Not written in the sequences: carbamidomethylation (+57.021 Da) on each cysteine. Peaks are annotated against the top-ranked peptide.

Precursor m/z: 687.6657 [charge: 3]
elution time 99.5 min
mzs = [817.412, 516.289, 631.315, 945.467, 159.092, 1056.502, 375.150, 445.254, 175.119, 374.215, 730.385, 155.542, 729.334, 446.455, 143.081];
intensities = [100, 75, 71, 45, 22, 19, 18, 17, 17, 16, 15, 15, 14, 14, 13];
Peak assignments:
- y1, 175.119
- y3, 374.215
- y4, 445.254
- y5, 516.289
- y6, 631.315
- y7, 730.385
- y8, 817.412
- y9, 945.467
- b4, 375.150
- y10-NH3, 1056.502
- int AA, 143.081
Sequence: TSDASAALEAAQQSVDAAAQR
How sure: 90%
Other possibilities: none in contention
PTMs: none; Error: -0.9 ppm; Matched intensity: 86%; Bonds covered: 9 of 20; Source protein: Cyclin-D1-binding protein 1-like N-terminal domain-containing protein (CHLRE_16g665550v5, A8JF81); Location: 361-381; Species: Chlamydomonas reinhardtii; Measured neutral mass: 2059.975 Da

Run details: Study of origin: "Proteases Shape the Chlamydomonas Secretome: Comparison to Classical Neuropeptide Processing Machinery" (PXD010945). The sample originates from Chlamydomonas reinhardtii. Sample conditions: material: soluble secretome of mating gametes; extract: SDS-PAGE gel slice, tryptic digest. Protease used: trypsin. Measurements were performed with Orbitrap Fusion as the instrument.